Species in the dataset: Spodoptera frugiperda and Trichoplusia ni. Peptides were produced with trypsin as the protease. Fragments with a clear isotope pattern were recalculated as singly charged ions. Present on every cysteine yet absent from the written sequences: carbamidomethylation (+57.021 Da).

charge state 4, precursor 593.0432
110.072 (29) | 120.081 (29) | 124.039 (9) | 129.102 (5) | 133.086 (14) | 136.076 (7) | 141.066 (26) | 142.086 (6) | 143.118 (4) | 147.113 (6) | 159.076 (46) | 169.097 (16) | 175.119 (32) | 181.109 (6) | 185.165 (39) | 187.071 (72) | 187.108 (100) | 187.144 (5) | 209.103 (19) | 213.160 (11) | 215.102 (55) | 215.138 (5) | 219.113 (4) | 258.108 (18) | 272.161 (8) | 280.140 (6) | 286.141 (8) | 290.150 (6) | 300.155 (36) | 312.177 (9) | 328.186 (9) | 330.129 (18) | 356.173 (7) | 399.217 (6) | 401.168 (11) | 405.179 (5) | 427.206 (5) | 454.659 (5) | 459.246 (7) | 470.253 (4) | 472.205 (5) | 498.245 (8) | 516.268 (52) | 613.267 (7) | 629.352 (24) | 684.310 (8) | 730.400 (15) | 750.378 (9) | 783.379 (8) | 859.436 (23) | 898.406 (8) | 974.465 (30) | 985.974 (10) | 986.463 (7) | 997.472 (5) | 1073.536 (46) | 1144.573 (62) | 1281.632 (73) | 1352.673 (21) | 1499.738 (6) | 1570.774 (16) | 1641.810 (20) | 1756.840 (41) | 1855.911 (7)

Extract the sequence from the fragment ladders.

Neutral mass 2368.144 Da (precursor m/z 593.0432, 4+).

Starting from water plus a proton (19.018), the y series reads from the C-terminus:
y1 175.119: +156.101 = R
y2 312.177: +137.058 = H
y3 459.246: +147.069 = F
y4 516.268: +57.022 = G
y5 629.352: +113.084 = L/I
y6 730.400: +101.048 = T
y7 859.436: +129.036 = E
y8 974.465: +115.029 = D
y9 1073.536: +99.071 = V
y10 1144.573: +71.037 = A
y11 1281.632: +137.059 = H
y12 1352.673: +71.041 = A
y13 1499.738: +147.065 = F
y14 1570.774: +71.036 = A
y15 1641.810: +71.036 = A
y16 1756.840: +115.030 = D
y17 1855.911: +99.071 = V
Remaining mass between the last y ion and MH+: 513.24 = a stretch of undetermined residues

The b series is read from the N-terminus and starts from a proton (1.007):
b ion 187.071: +186.064 = a mass that would fit W, or A + D, or E + G
b ion 300.155: +113.084 = L/I

From b 300.155, y 1855.911 and the neutral mass: 214.09 = a mass that would fit D + V

The steps fix [gap 186.064]L[gap 214.09]VDAAFAHAVDETLGFHR, where a mass stands for residues that they leave open. L = Leu or Ile.

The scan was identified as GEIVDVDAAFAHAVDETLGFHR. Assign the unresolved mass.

186.064 = GE (calculated 186.064)
214.09 = VD (calculated 214.095)
Total: 2368.145 Da calculated, 2368.144 Da from the precursor.

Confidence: 99%
Fragment assignments: 175.119 = y(1) +R | 312.177 = y(2) +H | 459.246 = y(3) +F | 516.268 = y(4) +G | 629.352 = y(5) +L | 730.400 = y(6) +T | 859.436 = y(7) +E | 974.465 = y(8) +D | 1073.536 = y(9) +V | 1144.573 = y(10) +A | 1281.632 = y(11) +H | 1352.673 = y(12) +A | 1499.738 = y(13) +F | 750.378 = y(13) 2+ | 1570.774 = y(14) +A | 1641.810 = y(15) +A | 1756.840 = y(16) +D | 1855.911 = y(17) +V | 985.974 = y(18) 2+ +D | 187.071 = b(2) +GE | 300.155 = b(3) +I | 159.076 = a(2) | 272.161 = a(3) | 181.109 = int(AH-CO) | 185.165 = int(IV-CO) | 187.108 = int(VD-CO) | 187.144 = int(TL-CO) | 209.103 = int(AH) | 213.160 = int(IV) | 215.102 = int(VD) | 215.138 = int(TL) | 219.113 = int(AF) | 258.108 = int(DAA) | 280.140 = int(AHA) | 286.141 = int(VDA) | 290.150 = int(AAF) | 328.186 = int(IVD) | 330.129 = int(DVD) | 356.173 = int(FAH) | 401.168 = int(DVDA) | 405.179 = int(DAAF) | 427.206 = int(AFAH) | 110.072 = Imm-H | 120.081 = Imm-F